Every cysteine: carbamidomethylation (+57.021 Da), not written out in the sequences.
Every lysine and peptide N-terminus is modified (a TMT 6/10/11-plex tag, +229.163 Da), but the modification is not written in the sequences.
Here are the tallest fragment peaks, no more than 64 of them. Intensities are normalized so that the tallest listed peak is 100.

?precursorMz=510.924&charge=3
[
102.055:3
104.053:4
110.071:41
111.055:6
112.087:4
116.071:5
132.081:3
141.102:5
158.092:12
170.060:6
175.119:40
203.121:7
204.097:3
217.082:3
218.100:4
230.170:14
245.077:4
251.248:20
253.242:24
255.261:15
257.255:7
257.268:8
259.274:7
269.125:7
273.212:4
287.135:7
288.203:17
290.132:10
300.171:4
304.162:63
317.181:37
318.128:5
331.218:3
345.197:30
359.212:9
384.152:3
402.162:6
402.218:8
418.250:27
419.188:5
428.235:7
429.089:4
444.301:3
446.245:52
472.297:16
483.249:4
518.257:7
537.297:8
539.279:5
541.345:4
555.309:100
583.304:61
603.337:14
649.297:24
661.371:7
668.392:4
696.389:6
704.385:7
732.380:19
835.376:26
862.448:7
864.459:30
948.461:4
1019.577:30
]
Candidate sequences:
1. DTHIWMVDER	99%
Species: Cyprinodon variegatus
Neutral mass: 1529.750 Da
Order not shown by the fragments: none
Fragment annotation: y1 = 175.119, y2 = 304.162, y3 = 419.188, y4 = 518.257, y5 = 649.297, y6 = 835.376, y7 = 948.461, b1 = 345.197, b2 = 446.245, b3 = 583.304, b4 = 696.389, y1-NH3 = 158.092, y2-NH3 = 287.135, y3-NH3 = 402.162, b2-H2O = 428.235, b5-H2O = 864.459, a2 = 418.250, a3 = 555.309, a4 = 668.392, int(DE-CO) = 217.082, int(DE) = 245.077, int(WM-CO) = 290.132, int(IW) = 300.171, int(WM) = 318.128, immonium E = 102.055, immonium M = 104.053, immonium H = 110.071, immonium R-NH3 = 112.087, whole tag = 230.170

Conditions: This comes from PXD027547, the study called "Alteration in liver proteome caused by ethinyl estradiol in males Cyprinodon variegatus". The sample material stems from Cyprinodon variegatus. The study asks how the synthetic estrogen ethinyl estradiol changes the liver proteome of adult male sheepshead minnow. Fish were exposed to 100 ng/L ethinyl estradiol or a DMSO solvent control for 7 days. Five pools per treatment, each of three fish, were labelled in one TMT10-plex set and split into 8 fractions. Conditions of this sample: run type: fraction series; material: liver; sex: male; TMT mix: 5 ethinyl estradiol 100 ng/L pools and 5 solvent control (DMSO) pools; time: 7 days exposure. Protein digestion was performed with trypsin. Source instrument: LTQ Orbitrap Elite.